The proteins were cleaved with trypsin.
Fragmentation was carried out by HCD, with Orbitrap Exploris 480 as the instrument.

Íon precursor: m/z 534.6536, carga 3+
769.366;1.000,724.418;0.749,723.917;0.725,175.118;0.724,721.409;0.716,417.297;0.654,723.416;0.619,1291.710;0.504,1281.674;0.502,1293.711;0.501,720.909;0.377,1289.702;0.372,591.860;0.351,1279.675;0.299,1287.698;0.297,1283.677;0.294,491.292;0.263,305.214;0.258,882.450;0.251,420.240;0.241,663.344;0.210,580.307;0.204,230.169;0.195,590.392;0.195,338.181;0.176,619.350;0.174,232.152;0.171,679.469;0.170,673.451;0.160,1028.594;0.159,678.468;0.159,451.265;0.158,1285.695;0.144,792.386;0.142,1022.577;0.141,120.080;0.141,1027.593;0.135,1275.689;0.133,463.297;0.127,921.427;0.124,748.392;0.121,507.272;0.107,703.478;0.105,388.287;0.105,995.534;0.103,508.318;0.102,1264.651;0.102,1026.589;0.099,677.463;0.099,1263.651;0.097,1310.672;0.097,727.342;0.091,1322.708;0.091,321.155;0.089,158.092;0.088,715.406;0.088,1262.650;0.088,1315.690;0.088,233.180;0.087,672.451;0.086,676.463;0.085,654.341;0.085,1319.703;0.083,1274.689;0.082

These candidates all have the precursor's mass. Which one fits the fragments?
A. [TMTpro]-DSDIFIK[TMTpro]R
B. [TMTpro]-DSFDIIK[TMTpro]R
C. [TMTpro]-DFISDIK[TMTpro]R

Final answer: B, [TMTpro]-DSFDIIK[TMTpro]R. In terms of matched b and y ions, the counts are 6 for A, 9 for B and 5 for C.

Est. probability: 0.99
Explained peaks: 769.366: b4; 175.118: y1; 417.297: y4^2; 591.860: y7^2; 305.214: tag ion; 882.450: b5; 420.240: b1; 590.392: y2-17; 120.080: imm. F; 507.272: b2; 703.478: y3-17; 995.534: b6; 158.092: y1-17; 654.341: b3